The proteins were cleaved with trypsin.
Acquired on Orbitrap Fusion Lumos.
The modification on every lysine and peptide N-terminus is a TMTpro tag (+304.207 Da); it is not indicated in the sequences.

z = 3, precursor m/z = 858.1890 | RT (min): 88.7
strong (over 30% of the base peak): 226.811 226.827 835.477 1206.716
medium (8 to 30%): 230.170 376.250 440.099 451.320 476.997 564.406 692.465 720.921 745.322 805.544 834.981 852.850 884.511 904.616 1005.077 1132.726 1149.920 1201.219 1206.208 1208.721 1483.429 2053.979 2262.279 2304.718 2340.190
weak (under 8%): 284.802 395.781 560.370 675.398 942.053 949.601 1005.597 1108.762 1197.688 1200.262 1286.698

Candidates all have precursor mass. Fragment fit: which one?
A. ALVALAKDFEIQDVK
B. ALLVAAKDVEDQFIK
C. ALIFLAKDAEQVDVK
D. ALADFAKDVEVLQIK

Answer: D
b and y ions matched in the spectrum: 2 for A, 4 for B, 2 for C and 14 for D.

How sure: 99%
Matched peaks: {"y1": 451.320, "y2": 564.406, "y3": 692.465, "y4": 805.544, "y5": 904.616, "y7": 1132.726, "y11^2": 949.601, "b1": 376.250, "b3": 560.370, "b4": 675.398, "b8^2": 720.921, "b10^2": 834.981, "b11^2": 884.511, "b13^2": 1005.077, "b10^2 M+1": 835.477}